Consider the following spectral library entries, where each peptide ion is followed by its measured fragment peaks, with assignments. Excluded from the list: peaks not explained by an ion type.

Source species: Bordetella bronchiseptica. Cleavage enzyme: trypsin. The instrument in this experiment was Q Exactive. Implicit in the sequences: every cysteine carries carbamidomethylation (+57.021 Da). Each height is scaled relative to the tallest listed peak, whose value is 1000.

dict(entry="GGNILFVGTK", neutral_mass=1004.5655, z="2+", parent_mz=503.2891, peaks=[(115.050, 468, "b2"), (120.081, 205, "Imm-F"), (129.102, 240, "y1-H2O"), (130.086, 161, "y1-NH3"), (147.113, 254, "y1"), (159.076, 42, "int GT"), (172.071, 136, "int GN"), (199.181, 56, "int IL-CO"), (200.139, 277, "int NI-CO"), (201.099, 55, "a3"), (219.148, 154, "int FV-CO"), (227.174, 80, "int IL"), (228.133, 76, "int NI"), (229.093, 1000, "b3"), (230.150, 77, "y2-H2O"), (233.164, 141, "int LF-CO"), (247.143, 126, "int FV"), (248.161, 228, "y2"), (261.160, 207, "int LF"), (287.171, 89, "y3-H2O"), (305.181, 724, "y3"), (314.182, 292, "a4"), (342.176, 93, "b4"), (386.239, 71, "y4-H2O"), (404.249, 495, "y4"), (438.235, 41, "b5-NH3"), (551.319, 684, "y5"), (664.402, 831, "y6"), (777.485, 120, "y7")])
Confidence: confident

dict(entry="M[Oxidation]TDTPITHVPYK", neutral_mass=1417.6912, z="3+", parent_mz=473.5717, peaks=[(110.072, 190, "Imm-H"), (129.103, 101, "y1-H2O"), (130.087, 89, "y1-NH3"), (136.076, 1000, "Imm-Y"), (147.113, 114, "y1"), (185.092, 26, "b2-CH4SO"), (249.090, 26, "b2"), (310.176, 64, "y2"), (312.193, 28, "int TPI"), (338.183, 46, "int THV"), (407.230, 199, "y3"), (449.248, 49, "int PITH"), (477.776, 23, "y8(2+)"), (506.295, 48, "y4"), (519.289, 209, "y9-H2O(2+)"), (744.404, 49, "y6"), (954.553, 24, "y8")])
Confidence: confident

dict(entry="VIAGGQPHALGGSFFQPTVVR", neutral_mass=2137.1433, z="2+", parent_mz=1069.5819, peaks=[(101.072, 208, "Imm-Q"), (110.072, 318, "Imm-H"), (120.081, 291, "Imm-F"), (129.066, 187, "int AG"), (175.120, 700, "y1"), (185.165, 360, "a2"), (186.087, 198, "int GQ"), (207.125, 235, "int PH-CO"), (213.160, 426, "b2"), (235.119, 1000, "int PH"), (243.107, 123, "int GGQ"), (274.188, 192, "y2"), (284.196, 257, "b3"), (306.156, 127, "int PHA"), (314.146, 294, "int AGGQ"), (419.240, 132, "int PHAL"), (474.310, 128, "y4"), (526.302, 184, "b6"), (571.356, 737, "y5"), (699.409, 189, "y6"), (760.412, 186, "b8"), (806.936, 426, "y15(2+)"), (831.444, 311, "b9"), (846.483, 245, "y7"), (944.530, 174, "b10"), (963.510, 135, "y19(2+)"), (1061.066, 173, "prec-NH3(2+)"), (1080.567, 151, "y9"), (1137.605, 224, "y10"), (1194.633, 880, "y11"), (1307.707, 556, "y12"), (1378.755, 675, "y13"), (1515.809, 311, "y14"), (1612.861, 706, "y15")])
Confidence: confident

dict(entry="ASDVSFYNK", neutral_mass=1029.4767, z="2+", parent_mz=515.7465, peaks=[(120.081, 355, "Imm-F"), (129.103, 1000, "y1-H2O"), (130.087, 248, "y1-NH3"), (131.082, 656, "a2"), (136.076, 524, "Imm-Y"), (141.066, 369, "b2-H2O"), (147.113, 314, "y1"), (159.077, 439, "b2"), (175.071, 61, "int SD-CO"), (187.108, 534, "int VS"), (203.067, 155, "int SD"), (207.113, 243, "int SF-CO"), (215.103, 120, "int DV"), (235.108, 280, "int SF"), (243.146, 72, "y2-H2O"), (244.128, 182, "y2-NH3"), (256.093, 584, "b3-H2O"), (261.156, 637, "y2"), (274.104, 381, "b3"), (278.115, 160, "int YN"), (284.124, 140, "int SDV-H2O"), (302.135, 144, "int SDV"), (398.172, 95, "int SFY"), (407.192, 78, "y3-NH3"), (424.220, 371, "y3"), (571.291, 163, "y4"), (658.319, 515, "y5"), (757.391, 171, "y6"), (872.418, 176, "y7"), (959.440, 83, "y8")])
Confidence: confident